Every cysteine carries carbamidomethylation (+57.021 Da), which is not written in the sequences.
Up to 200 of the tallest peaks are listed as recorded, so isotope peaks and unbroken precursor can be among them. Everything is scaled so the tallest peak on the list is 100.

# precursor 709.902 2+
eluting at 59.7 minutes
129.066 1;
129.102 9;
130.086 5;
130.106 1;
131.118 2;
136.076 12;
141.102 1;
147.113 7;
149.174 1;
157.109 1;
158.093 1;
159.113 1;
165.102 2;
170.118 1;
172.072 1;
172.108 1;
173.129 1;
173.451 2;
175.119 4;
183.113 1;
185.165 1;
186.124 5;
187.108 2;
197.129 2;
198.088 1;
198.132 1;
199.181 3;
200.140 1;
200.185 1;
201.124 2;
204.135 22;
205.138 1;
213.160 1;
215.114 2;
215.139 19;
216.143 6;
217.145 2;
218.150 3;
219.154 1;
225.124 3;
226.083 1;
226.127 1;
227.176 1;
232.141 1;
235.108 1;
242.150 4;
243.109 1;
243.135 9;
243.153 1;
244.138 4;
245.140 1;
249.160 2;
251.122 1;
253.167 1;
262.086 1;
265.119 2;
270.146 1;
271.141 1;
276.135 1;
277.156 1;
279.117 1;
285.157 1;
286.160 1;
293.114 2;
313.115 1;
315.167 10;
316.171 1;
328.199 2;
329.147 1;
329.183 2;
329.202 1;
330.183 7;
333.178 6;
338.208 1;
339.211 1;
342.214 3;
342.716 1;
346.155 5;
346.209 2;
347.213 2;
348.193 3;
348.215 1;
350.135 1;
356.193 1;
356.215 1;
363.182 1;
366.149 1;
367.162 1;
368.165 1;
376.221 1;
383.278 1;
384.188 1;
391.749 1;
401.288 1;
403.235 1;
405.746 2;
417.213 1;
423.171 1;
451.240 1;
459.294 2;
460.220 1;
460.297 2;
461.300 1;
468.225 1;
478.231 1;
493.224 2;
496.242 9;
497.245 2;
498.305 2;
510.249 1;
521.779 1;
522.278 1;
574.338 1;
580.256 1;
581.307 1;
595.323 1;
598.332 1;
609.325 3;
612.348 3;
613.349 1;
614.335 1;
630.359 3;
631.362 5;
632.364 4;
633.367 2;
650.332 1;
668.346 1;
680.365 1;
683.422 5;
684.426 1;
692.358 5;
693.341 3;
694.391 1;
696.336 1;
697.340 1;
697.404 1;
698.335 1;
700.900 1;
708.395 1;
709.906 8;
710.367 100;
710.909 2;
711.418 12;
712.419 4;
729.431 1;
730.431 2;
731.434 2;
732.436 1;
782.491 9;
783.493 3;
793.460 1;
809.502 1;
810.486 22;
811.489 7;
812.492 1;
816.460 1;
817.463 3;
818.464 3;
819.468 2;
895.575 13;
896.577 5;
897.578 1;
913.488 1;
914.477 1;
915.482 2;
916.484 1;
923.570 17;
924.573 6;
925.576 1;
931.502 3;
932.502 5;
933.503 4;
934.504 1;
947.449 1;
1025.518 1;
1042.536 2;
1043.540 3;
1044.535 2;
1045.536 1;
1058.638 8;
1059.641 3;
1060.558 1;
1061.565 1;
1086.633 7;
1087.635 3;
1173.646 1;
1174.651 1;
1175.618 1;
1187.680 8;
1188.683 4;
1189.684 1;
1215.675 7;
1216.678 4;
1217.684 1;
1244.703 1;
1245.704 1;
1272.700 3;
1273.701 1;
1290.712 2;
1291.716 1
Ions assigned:
204.135 y2
810.486 b7
923.570 b8
895.575 a8
136.076 immonium Y
315.167 y3-H2O
129.102 y1-H2O
782.491 a7
496.242 y4
1187.680 a10
1058.638 a9
709.906 p²⁺
1215.675 b10
147.113 y1
1086.633 b9
811.489 b7 iso1
924.573 b8 iso1
333.178 y3
186.124 y2-H2O
896.577 a8 iso1
130.086 y1-NH3
1216.678 b10 iso1
1188.683 a10 iso1
199.181 a2
783.493 a7 iso1
612.348 b5
1059.641 a9 iso1
609.325 y5
1272.700 b11
1087.635 b9 iso1
293.114 int. YE
498.305 b4
265.119 int. YE-CO
187.108 y2-NH3
405.746 b7²⁺
497.245 y4 iso1
249.160 int. IY-CO
694.391 b6-NH3
383.278 b3
925.576 b8 iso2
227.176 b2
812.492 b7 iso2
1244.703 a11
1273.701 b11 iso1
1217.684 b10 iso2
277.156 int. IY
316.171 y3-H2O iso1
356.215 b6²⁺
793.460 b7-NH3
205.138 y2 iso1
1245.704 a11 iso1
350.135 int. YEG
1189.684 a10 iso2
595.323 b5-NH3
376.221 int. VIY
1175.618 y10-NH3
329.147 int. DNV
613.349 b5 iso1
897.578 a8 iso2
130.106 y1-H2O iso1
478.231 y4-H2O
213.160 int. VI
185.165 int. VI-CO
200.185 a2 iso1
700.900 p-H2O²⁺
Plausible peptides:
  ILRDNVVIYEGK (prob. 99%)
Modified residues: none | Matched intensity: 44% | Protein match: Translation initiation factor IF-2 (infB, Q8R5Z1) | Residues: 677-688 | Species: Fusobacterium nucleatum

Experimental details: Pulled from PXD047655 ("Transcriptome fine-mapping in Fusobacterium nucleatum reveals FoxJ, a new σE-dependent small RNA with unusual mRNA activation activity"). Taxon: Fusobacterium nucleatum subsp. nucleatum ATCC 23726. The sample: strain: ATCC 23726; material: cells; genome: NZ_CP028109.1. Protease for the digest: trypsin. Run on Orbitrap Fusion, fragmented with HCD.